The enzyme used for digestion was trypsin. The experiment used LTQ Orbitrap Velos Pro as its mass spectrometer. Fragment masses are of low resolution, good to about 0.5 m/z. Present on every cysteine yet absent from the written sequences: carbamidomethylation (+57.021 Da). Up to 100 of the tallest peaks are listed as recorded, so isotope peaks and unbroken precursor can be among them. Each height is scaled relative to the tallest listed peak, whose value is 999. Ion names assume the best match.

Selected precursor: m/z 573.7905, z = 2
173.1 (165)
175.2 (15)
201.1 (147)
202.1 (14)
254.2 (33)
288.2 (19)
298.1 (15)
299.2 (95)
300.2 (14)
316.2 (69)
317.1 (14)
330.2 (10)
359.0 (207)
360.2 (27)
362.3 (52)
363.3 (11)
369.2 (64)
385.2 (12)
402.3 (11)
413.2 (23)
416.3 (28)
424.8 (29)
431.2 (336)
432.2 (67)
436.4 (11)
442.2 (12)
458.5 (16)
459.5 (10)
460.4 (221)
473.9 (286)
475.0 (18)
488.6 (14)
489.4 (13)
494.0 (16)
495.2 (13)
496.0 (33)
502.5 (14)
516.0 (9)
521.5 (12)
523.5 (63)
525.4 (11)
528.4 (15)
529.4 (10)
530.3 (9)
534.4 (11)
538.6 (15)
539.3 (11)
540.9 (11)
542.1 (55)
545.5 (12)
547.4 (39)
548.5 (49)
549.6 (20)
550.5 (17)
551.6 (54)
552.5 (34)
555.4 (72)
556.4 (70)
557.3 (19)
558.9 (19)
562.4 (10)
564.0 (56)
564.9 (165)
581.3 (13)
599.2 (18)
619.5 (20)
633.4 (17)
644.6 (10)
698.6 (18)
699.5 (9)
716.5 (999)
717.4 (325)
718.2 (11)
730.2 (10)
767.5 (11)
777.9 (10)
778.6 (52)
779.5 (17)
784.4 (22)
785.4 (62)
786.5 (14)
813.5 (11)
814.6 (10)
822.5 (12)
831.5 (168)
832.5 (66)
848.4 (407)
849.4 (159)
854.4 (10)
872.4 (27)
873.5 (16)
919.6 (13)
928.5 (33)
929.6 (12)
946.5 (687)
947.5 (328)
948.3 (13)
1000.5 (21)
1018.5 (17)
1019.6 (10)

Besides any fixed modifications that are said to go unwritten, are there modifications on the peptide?
The answer is no.

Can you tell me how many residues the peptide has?
It has 10 residues.

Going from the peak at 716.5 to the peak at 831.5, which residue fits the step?
The gap is 115.0, which matches aspartate (D), residue mass 115.0.

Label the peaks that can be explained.
  173.1 a2
  201.1 b2
  299.2 b3-NH3
  316.2 b3
  359.0 y6^2+
  362.3 y3
  363.3 y3 isotope
  413.2 b4-H2O
  416.3 y7^2+
  431.2 b4
  432.2 b4 isotope
  473.9 y8^2+
  523.5 y9^2+
  564.9 parent-H2O^2+
  619.5 y5
  716.5 y6
  717.4 y6 isotope
  785.4 b7
  786.5 b7 isotope
  831.5 y7
  832.5 y7 isotope
  872.4 b8
  873.5 b8 isotope
  928.5 y8-H2O
  929.6 y8-H2O isotope
  946.5 y8
  947.5 y8 isotope
  1000.5 b9

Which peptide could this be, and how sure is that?
- TVDDPAWSKK - secure, 99%

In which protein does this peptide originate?
Trehalose monomycolate exporter MmpL3 (mmpL3, P9WJV5), residues 80 to 89.

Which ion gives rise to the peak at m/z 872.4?
m/z 872.4 = b8; the first 8 residues (TVDDPAWS), charge 1+.

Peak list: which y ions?
y3, y5, y6, y7, y8 and y9.